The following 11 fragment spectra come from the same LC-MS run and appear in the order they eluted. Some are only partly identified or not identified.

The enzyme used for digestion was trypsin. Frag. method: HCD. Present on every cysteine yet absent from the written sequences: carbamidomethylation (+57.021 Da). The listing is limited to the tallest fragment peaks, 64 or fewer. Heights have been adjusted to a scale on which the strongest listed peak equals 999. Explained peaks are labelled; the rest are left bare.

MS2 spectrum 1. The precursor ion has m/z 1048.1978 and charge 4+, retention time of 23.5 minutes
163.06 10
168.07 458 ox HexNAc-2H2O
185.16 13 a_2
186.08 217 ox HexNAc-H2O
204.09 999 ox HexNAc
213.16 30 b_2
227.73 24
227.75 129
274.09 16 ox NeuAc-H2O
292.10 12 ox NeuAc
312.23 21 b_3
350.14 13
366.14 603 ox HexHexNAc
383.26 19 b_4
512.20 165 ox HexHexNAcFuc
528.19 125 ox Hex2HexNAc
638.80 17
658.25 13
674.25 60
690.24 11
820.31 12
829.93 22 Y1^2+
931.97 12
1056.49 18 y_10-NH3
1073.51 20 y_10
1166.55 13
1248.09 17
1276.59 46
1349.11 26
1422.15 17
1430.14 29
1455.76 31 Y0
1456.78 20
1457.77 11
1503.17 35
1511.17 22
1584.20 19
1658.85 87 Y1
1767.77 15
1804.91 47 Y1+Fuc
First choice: VLVAPPSEEANTTK plus an N-glycan near 2733 Da; its composition is open, taking the precursor as the M+1 isotope peak
How sure: 0.90
Observed mass: 4188.762 Da

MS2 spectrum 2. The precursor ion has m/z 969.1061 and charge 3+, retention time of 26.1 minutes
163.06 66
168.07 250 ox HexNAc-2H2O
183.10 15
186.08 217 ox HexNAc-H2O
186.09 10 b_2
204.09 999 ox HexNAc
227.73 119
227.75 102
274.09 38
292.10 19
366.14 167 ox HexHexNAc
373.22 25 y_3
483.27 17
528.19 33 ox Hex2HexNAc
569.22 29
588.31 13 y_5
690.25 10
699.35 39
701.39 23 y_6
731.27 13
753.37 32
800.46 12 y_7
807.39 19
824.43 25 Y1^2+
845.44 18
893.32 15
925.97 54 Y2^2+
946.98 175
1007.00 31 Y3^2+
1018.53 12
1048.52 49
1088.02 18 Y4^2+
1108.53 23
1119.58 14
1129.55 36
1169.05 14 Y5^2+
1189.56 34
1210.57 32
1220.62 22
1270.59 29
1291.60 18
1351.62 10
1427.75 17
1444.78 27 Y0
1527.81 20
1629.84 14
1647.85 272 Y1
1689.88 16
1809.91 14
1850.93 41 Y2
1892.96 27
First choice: ANSTGTLVITNPTR carrying about 1461 Da of N-glycan of unsettled composition
How sure: 0.90
Observed mass: 2904.296 Da

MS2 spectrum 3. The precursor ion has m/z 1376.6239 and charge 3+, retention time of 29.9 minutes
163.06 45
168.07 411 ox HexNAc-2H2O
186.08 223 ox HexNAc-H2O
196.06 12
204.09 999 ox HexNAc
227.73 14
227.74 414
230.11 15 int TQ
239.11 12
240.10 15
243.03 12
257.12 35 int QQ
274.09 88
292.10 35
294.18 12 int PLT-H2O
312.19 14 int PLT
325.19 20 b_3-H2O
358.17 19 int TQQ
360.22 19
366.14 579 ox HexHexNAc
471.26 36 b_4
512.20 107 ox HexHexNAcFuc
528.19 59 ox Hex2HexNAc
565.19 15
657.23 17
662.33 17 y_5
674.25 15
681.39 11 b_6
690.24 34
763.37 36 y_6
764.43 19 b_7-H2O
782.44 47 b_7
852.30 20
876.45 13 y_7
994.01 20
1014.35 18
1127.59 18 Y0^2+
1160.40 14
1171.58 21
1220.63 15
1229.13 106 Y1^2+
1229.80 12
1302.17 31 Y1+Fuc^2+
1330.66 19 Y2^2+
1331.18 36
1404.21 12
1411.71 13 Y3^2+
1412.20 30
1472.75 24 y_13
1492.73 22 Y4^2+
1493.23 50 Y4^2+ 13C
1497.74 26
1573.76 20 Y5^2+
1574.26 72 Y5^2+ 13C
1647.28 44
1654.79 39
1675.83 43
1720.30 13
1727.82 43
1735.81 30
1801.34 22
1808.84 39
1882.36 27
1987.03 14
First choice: ITQQPLTPASQVNLTCQVQK with an N-glycan of about 1874 Da, composition not settled
How sure: 0.90
Observed mass: 4126.850 Da

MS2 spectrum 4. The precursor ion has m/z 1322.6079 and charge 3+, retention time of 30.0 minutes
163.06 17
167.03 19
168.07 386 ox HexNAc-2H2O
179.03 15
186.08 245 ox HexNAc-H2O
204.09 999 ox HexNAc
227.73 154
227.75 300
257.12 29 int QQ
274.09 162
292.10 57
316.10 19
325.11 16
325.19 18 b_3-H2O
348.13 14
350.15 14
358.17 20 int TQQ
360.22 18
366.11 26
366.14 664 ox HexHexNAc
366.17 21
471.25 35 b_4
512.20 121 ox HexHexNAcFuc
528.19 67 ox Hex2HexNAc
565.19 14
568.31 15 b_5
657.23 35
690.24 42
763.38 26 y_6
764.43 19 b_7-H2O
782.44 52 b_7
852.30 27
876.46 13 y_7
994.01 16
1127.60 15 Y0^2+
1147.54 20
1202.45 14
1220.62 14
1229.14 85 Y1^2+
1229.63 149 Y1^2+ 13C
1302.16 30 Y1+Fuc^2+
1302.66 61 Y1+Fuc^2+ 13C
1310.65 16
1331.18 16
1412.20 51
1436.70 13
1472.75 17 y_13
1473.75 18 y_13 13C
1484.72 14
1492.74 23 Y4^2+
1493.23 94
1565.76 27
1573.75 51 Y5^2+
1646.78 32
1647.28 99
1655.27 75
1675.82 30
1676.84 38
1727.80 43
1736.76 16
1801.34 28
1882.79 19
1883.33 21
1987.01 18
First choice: ITQQPLTPASQVNLTCQVQK plus an N-glycan near 1712 Da; its composition is open
How sure: 0.90
Observed mass: 3964.802 Da

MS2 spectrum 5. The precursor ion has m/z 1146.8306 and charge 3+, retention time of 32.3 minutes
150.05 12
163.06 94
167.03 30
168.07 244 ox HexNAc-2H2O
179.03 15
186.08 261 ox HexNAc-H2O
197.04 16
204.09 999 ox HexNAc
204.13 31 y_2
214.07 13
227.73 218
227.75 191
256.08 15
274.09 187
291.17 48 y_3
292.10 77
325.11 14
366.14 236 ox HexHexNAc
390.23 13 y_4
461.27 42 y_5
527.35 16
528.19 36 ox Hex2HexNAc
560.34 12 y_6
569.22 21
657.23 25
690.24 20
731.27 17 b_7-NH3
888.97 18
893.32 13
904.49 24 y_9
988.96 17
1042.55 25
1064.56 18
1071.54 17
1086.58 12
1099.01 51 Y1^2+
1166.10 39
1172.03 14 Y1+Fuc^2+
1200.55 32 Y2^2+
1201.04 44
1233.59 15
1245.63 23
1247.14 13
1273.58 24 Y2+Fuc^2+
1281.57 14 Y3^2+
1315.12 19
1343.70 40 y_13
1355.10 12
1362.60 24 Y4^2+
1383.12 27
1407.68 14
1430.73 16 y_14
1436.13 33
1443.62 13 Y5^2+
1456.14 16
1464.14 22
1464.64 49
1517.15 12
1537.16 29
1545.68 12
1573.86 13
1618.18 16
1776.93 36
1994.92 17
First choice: TNSTCSPNLDACLVAVSGK carrying about 1445 Da of N-glycan of unsettled composition
How sure: 0.90
Observed mass: 3437.470 Da

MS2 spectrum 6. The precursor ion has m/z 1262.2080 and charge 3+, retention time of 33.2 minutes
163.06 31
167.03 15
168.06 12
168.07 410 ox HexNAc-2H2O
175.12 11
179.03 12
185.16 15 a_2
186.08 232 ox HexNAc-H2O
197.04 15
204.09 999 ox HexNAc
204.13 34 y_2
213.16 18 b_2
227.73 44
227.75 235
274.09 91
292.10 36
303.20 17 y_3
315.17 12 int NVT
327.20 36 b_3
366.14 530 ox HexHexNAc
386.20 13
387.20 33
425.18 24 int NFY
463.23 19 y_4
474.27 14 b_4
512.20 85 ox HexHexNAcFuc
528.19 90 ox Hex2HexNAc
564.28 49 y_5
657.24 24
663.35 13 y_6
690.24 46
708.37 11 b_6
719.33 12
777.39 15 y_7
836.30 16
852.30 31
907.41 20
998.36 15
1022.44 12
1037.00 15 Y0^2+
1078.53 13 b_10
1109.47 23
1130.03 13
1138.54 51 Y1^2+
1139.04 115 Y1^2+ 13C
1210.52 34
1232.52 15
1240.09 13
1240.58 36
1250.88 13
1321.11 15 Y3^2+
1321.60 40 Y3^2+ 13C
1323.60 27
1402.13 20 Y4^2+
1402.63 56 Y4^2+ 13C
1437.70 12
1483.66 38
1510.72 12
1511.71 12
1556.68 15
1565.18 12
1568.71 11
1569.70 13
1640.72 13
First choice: VINFYAGANQSMNVTCVGK with an N-glycan of about 1712 Da, composition not settled
How sure: 0.90
Observed mass: 3783.602 Da

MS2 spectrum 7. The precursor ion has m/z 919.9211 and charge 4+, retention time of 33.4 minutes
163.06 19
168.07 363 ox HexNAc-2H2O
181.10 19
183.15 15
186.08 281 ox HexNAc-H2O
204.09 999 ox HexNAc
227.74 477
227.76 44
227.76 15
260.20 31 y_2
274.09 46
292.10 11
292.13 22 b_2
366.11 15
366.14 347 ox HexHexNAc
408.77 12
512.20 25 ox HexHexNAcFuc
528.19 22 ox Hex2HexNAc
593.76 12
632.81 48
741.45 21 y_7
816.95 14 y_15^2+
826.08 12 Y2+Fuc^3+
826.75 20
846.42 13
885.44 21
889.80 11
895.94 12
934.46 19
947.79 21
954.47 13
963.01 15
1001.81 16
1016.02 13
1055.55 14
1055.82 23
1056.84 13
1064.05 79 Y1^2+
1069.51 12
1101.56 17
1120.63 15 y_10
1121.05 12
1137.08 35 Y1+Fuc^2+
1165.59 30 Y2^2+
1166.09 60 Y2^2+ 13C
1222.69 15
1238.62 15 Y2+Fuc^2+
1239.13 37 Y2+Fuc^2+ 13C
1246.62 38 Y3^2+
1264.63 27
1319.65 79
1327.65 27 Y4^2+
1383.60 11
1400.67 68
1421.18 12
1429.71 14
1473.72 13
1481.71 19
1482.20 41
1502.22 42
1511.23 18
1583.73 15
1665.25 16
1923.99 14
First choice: YQPINSTHELGPLVDLK carrying about 1753 Da of N-glycan of unsettled composition
How sure: 0.90
Observed mass: 3675.655 Da

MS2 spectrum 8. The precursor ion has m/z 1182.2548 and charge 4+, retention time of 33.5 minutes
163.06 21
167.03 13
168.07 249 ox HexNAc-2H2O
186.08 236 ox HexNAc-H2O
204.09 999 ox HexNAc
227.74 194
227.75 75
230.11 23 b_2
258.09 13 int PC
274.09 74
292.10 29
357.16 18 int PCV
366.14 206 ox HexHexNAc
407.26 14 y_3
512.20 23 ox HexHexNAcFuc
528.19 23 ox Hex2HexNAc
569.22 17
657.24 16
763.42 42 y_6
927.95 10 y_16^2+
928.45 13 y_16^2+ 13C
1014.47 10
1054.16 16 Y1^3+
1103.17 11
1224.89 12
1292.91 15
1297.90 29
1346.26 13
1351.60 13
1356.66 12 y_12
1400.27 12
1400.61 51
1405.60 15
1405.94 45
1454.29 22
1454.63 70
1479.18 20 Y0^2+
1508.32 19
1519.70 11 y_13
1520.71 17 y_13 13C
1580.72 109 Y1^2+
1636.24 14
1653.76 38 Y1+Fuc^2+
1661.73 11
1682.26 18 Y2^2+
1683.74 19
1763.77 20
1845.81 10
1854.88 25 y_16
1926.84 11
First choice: TQLGNCSGIGDPTHYGYSTGQPCVFIK plus an N-glycan near 1769 Da; its composition is open
How sure: 0.90
Observed mass: 4724.990 Da

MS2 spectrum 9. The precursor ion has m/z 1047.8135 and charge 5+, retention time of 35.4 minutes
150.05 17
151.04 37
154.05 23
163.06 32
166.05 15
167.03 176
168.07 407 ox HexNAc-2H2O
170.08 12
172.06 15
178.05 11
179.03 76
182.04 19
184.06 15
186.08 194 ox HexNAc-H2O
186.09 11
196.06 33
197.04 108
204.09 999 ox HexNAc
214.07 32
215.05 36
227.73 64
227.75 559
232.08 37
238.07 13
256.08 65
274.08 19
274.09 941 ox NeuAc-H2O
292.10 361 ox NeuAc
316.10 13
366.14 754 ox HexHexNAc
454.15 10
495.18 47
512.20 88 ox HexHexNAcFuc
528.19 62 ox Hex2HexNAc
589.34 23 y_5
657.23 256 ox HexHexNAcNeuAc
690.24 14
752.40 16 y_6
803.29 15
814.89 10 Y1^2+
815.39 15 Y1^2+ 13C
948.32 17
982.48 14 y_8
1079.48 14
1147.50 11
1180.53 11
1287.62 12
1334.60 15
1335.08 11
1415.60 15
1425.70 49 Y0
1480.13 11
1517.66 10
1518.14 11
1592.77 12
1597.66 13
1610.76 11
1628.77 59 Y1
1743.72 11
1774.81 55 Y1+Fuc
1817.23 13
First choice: NESLETYPLTMK with an N-glycan of about 3809 Da, composition not settled
How sure: 0.90
Observed mass: 5234.031 Da

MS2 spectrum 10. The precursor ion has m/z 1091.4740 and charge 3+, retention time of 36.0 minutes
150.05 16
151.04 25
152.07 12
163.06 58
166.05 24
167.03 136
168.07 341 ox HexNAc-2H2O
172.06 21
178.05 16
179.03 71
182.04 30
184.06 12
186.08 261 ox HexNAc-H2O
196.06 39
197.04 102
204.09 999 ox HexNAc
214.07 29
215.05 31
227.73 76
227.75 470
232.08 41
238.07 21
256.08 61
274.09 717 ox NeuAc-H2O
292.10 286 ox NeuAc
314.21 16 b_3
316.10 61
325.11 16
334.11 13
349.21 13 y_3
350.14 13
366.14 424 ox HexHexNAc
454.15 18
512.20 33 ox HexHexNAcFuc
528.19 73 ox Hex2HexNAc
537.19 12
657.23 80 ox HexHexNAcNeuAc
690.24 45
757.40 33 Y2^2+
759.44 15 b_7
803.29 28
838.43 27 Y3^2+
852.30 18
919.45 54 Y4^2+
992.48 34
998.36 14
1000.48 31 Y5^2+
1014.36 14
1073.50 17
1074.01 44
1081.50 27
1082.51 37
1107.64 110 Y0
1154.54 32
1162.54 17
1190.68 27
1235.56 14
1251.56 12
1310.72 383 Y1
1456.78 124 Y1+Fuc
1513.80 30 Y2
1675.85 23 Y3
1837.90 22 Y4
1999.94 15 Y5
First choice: VLTLANFTTK, glycosylated (about 2165 Da of glycan, composition uncertain)
How sure: 0.90
Observed mass: 3271.400 Da

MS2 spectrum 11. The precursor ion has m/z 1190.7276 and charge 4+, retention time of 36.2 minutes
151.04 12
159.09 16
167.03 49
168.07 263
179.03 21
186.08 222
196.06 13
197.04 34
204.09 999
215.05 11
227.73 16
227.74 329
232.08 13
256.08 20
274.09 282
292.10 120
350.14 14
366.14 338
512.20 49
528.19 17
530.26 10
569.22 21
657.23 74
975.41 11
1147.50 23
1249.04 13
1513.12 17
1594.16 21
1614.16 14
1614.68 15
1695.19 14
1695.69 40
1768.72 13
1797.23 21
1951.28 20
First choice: no confident match
Observed mass: 4758.881 Da